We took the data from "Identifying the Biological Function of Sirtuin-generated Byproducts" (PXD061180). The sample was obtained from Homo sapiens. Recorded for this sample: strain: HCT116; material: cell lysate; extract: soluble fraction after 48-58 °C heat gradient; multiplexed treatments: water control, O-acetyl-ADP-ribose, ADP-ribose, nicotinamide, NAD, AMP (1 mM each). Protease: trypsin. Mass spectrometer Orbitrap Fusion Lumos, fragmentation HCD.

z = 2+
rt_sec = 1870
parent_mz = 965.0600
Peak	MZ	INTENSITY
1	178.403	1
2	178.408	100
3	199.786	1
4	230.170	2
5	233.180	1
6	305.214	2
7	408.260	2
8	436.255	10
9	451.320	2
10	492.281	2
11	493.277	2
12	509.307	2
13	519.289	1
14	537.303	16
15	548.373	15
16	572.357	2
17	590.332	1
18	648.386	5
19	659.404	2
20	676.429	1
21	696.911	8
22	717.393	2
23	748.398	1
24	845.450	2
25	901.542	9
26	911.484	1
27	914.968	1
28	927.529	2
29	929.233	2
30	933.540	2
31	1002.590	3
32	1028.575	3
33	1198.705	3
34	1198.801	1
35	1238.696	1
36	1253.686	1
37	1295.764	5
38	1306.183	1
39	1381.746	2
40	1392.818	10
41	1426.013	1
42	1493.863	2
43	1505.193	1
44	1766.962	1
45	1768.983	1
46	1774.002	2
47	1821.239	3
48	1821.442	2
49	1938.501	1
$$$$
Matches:
* (+304.21)-MTPPPVTPQQPK(+304.21) (99%)
Chemical formula: C75[13C]14H147N17[15N]4O23S
Mass error: +0.2 ppm
Bonds covered: 9 of 11
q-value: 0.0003
Protein: RNA-binding protein 33 (RBM33, Q96EV2)
Organism: Homo sapiens
Neutral mass: 1928.105 Da
Annotated peaks: 451.32 (y1 +K(+304.21)), 548.37 (y2 +P), 676.43 (y3 +Q), 901.54 (y5 +PQ), 1002.59 (y6 +T), 1198.71 (y8 +PV), 1295.76 (y9 +P), 648.39 (y9++), 1392.82 (y10 +P), 696.91 (y10++), 1493.86 (y11 +T), 436.26 (b1 +(+304.21)-M), 537.30 (b2 +T), 927.53 (b6), 1028.58 (b7 +T), 1253.69 (b9 +PQ), 1381.75 (b10 +Q), 659.40 (y3-NH3), 519.29 (b2-H2O), 408.26 (a1), 509.31 (a2), 492.28 (int(PPPVT)), 305.21 (intact tag)